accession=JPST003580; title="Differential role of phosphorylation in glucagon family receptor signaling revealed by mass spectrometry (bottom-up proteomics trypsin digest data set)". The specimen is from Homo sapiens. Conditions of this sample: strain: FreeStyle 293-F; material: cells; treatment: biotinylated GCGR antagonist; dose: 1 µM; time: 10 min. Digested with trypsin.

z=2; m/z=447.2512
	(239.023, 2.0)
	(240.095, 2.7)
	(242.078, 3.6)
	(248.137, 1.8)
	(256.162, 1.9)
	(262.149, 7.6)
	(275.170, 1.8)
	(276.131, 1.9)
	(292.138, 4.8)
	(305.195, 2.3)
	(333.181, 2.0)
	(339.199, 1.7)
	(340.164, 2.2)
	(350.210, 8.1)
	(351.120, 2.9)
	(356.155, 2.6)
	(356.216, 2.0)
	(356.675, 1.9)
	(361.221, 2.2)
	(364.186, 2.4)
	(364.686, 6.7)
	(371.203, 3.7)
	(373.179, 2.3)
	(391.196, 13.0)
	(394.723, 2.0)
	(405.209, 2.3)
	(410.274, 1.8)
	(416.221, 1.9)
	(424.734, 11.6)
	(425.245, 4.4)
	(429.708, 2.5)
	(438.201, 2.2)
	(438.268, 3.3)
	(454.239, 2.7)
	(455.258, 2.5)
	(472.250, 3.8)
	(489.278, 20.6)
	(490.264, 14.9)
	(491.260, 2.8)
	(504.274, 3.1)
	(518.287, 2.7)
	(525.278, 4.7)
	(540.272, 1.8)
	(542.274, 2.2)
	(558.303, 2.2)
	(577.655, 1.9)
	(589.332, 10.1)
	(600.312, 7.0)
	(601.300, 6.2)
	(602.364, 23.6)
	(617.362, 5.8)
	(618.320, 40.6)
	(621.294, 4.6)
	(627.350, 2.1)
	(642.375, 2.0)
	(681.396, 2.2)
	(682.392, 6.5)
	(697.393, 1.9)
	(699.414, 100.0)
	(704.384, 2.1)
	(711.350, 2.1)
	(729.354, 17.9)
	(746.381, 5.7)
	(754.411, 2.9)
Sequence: [Carbamidomethyl]-HPIQVSR
Match confidence: 0.60
Lower-ranked matches: H[Carbamidomethyl]PIQVSR, probability 0.30
These differ only in where the modification sits.
Neutral mass: 892.488 Da
Fragment matches (top candidate): [(262.149, "y2+"), (292.138, "b2+"), (339.199, "internal PIQ"), (350.210, "y6++"), (361.221, "y3+"), (438.268, "internal PIQV"), (472.250, "y4-NH3+"), (489.278, "y4+"), (602.364, "y5+"), (681.396, "y6-H2O+"), (682.392, "y6-NH3+"), (699.414, "y6+")]